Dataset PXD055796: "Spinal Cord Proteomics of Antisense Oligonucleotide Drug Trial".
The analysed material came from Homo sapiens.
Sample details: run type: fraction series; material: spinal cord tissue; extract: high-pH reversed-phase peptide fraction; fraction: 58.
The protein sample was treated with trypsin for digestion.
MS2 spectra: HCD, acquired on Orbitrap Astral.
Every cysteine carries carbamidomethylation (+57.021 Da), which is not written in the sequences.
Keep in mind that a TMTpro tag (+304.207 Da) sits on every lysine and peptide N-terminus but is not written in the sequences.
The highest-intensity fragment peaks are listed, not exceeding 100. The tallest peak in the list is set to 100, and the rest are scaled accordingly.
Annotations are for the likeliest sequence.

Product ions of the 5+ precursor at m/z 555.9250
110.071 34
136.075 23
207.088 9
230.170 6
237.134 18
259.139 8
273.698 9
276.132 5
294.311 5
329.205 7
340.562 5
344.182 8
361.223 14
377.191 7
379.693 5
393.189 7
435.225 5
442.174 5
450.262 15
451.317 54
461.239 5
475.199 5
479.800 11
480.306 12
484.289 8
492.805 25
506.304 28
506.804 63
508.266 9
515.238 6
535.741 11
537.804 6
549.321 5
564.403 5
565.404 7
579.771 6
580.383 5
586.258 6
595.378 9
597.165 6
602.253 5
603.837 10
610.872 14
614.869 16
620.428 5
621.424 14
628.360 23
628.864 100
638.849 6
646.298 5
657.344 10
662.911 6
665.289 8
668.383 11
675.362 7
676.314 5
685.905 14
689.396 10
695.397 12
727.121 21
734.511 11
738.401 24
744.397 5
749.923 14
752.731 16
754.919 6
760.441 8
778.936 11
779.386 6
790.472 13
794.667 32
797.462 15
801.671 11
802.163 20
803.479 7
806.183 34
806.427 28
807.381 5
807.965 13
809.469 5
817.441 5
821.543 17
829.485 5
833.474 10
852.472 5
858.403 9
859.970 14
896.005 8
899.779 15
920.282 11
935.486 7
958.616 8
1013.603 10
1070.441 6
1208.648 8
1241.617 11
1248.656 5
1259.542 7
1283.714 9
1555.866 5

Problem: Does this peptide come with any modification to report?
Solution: No modifications to list.

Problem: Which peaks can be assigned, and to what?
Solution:
451.317 y1+ +K
564.403 y2+ +L
621.424 y3+ +G
734.511 y4+ +L
821.543 y5+ +S
479.800 y6++ +H
610.872 y8++ +YV
668.383 y9++ +D
760.441 y11++ +LA
450.262 b5++
506.804 b6++ +I
628.864 b8++ +PF
1555.866 b11+ +LAD
859.970 b12++ +Y
695.397 y10-NH3++
580.383 a2+
110.071 imm H
136.075 imm Y
480.306 y6++ M+1

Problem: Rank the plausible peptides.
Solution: RFPHGIPFLADYVHSLGLK 99%

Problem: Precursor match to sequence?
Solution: Error in ppm: +0.2 (calculated m/z 555.9249).

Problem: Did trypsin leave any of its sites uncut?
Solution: 1 in total, after R1.

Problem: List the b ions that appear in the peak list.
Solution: b5, b6, b8, b11 and b12.